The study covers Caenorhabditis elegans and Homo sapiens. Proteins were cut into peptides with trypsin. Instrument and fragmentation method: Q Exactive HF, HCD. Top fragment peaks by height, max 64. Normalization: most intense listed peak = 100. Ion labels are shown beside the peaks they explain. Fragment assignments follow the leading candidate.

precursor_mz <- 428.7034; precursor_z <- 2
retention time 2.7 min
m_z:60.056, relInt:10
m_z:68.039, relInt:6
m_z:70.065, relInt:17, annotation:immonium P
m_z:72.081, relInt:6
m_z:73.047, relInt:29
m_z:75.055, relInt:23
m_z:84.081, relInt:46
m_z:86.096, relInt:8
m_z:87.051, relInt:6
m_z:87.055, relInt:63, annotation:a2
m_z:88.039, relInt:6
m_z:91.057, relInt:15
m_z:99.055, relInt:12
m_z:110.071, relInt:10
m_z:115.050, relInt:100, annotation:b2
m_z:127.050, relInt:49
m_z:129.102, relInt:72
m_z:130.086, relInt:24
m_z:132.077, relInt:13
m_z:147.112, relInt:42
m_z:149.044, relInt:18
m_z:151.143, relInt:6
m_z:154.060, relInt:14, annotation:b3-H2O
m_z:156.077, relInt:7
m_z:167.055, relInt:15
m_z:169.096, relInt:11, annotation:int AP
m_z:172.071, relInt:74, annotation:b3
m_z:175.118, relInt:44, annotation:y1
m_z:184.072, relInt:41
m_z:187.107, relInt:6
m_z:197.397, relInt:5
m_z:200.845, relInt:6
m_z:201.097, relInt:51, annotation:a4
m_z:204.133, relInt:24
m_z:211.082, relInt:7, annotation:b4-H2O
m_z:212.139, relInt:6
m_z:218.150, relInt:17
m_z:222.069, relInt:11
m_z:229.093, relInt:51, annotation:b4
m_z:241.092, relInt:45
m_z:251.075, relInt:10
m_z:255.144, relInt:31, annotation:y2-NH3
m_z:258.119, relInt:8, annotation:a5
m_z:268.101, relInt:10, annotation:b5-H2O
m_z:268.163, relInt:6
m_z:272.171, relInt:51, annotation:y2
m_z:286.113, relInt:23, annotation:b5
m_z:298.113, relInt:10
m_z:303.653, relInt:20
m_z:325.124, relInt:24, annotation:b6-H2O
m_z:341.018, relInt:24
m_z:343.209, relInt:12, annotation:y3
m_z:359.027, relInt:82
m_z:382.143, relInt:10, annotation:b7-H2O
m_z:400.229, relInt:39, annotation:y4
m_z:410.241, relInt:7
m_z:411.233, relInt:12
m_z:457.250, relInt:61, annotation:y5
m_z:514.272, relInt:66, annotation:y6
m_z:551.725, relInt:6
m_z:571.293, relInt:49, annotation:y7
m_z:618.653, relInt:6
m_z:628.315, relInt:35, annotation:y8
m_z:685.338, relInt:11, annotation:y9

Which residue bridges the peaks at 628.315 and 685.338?
Spacing 57.023 -> glycine (G), residue mass 57.021.

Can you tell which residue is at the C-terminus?
R, arginine.

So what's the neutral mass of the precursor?
855.392 Da [(m/z − 1.00728) × 2].

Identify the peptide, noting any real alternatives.
GGGGGGGGGAPR
Confidence in the match: 99%

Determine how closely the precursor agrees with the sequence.
The calculated m/z comes out at 428.7046, for an error of -2.9 ppm.

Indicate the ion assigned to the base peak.
m/z 115.050 = b2; the first 2 residues (GG), charge 1+.

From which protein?
Serine/arginine-rich splicing factor 1 (SRSF1, Q07955, Homo sapiens), residues 98 to 109.

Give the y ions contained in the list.
y1, y2, y3, y4, y5, y6, y7, y8 and y9.